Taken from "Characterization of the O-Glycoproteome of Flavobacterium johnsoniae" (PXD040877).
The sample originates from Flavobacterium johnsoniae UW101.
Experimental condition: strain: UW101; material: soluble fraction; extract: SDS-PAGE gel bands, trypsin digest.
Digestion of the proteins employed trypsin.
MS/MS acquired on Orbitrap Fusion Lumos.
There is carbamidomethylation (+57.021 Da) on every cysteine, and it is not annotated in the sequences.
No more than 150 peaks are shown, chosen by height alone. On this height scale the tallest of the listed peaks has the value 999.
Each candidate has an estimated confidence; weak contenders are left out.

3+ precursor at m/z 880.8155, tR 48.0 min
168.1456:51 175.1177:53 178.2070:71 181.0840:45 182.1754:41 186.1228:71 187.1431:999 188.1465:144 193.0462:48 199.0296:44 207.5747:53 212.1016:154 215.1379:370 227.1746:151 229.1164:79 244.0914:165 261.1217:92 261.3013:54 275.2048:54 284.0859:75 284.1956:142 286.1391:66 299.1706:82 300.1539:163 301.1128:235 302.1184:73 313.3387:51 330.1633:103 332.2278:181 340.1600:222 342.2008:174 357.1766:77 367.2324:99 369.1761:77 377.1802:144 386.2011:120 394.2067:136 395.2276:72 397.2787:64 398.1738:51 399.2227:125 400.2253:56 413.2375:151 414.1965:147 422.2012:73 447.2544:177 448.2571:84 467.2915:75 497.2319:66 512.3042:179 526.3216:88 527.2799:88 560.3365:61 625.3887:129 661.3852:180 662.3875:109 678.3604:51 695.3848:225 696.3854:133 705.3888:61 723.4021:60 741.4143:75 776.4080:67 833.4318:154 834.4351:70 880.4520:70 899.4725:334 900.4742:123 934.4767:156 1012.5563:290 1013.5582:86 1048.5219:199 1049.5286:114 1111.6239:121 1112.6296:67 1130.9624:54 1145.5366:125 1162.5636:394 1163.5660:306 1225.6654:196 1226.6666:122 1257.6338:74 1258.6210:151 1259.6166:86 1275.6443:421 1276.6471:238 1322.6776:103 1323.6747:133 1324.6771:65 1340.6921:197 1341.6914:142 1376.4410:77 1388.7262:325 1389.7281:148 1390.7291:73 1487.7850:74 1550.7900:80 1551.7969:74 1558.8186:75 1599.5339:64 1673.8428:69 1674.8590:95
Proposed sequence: TLDQGLILLDAVILNNTGDTIDGKK
How sure: 99%
Mods: none | Chemical formula: C115H198N30O40 | Cleavages seen: 18 of 24 | Protein match: Alanine--tRNA ligase (alaS, A5FIP9) | Organism: Flavobacterium johnsoniae | Residues whose order the peaks leave open: T1-L2, Q4-I7
Labelled peaks: 186.12 = internal-GK, 187.14 = a2, 188.15 = a2 isotope, 215.14 = b2, 227.17 = internal-LI, 229.12 = internal-LD, 244.09 = internal-DQ, 275.20 = y2, 284.20 = internal-GLI, 286.14 = internal-DAV, 299.17 = internal-QGL, 300.15 = internal-LDA, 301.11 = internal-DQG, 302.12 = internal-DQG isotope, 330.16 = b3, 332.23 = y3, 342.20 = internal-LLD, 357.18 = internal-LDQ, 397.28 = internal-GLIL, 399.22 = internal-LDAV, 400.23 = internal-LDAV isotope, 413.24 = internal-LLDA, 414.20 = internal-LDQG, 447.25 = y4, 448.26 = y4 isotope, 497.23 = b5-H2O, 560.34 = y5, 661.39 = y6, 662.39 = y6 isotope, 723.40 = b7-H2O, 741.41 = b7, 776.41 = y7, 833.43 = y8, 834.44 = y8 isotope, 934.48 = y9, 1048.52 = y10, 1049.53 = y10 isotope, 1145.54 = y11-NH3, 1162.56 = y11, 1163.57 = y11 isotope, 1257.63 = y12-H2O, 1258.62 = y12-NH3, 1259.62 = y12-NH3 isotope, 1275.64 = y12, 1276.65 = y12 isotope, 1388.73 = y13, 1389.73 = y13 isotope, 1390.73 = y13 2nd isotope, 1487.79 = y14, 1558.82 = y15, 1673.84 = y16, 1674.86 = y16 isotope